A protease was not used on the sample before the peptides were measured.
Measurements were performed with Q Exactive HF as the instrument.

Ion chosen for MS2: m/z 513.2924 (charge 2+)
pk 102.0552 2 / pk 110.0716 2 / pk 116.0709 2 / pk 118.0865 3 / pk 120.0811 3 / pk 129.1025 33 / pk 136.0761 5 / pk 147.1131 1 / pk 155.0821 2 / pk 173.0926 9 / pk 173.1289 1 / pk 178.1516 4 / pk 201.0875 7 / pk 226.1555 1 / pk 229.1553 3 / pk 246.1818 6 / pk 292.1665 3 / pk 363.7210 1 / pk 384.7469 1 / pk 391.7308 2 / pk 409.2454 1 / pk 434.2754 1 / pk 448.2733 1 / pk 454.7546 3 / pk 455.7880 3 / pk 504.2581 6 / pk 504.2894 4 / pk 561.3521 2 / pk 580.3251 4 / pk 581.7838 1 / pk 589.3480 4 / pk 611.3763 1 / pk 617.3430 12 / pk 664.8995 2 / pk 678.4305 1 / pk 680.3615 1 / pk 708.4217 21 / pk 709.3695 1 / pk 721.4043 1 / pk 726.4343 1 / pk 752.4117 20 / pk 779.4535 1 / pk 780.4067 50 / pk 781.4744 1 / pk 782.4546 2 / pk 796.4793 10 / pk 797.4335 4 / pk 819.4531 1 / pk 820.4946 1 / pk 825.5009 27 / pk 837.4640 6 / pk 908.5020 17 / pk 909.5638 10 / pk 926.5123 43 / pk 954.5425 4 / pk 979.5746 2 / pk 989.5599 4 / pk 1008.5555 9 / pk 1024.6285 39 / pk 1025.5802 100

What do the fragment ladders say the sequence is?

For the precursor at m/z 513.2924 in charge state 2+, the neutral mass is 1024.570 Da.

y ladder, read from the C-terminal end, beginning with water plus a proton (19.018):
y1 118.0865: +99.0687 = V
y2 246.1818: +128.0953 = K
y3 409.2454: +163.0636 = Y
y5 678.4305: +269.1851 = a gap that may be L/I + R (this step gives no order)
y6 825.5009: +147.0704 = F
y7 954.5425: +129.0416 = E
Between the last y ion and the whole peptide (MH+): 71.04 = A

The b series is read from the N-terminus and starts from a proton (1.007):
b2 201.0875: +200.0802 = a gap that may be A + E, or C + P (this step gives no order)
b4 504.2581: +303.1706 = a gap that may be F + R (this step gives no order)
b5 617.3430: +113.0849 = L/I
b6 780.4067: +163.0637 = Y
b7 908.5020: +128.0953 = K
Going from the last b ion to the whole peptide (MH+ minus water): 99.06 = V

b 504.2581 plus y 678.4305 differs from the neutral mass plus two protons by 156.10 = R

Match = AEFRIYKV, mass (calc.) = 1024.571 Da. These steps cannot tell L from I.

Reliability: very high, 99%
Ions assigned: 1025.5802 precursor, 780.4067 b6, 825.5009 y6, 752.4117 a6, 908.5020 b7, 617.3430 b5, 173.0926 a2, 201.0875 b2, 246.1818 y2, 504.2581 b4, 136.0761 Imm-Y, 589.3480 a5, 580.3251 FRIY internal, 954.5425 y7, 504.2894 precursor-H2O++, 454.7546 b7++, 120.0811 Imm-F, 229.1553 y2-NH3, 118.0865 y1, 561.3521 RIYK internal, 102.0552 Imm-E, 409.2454 y3, 678.4305 y5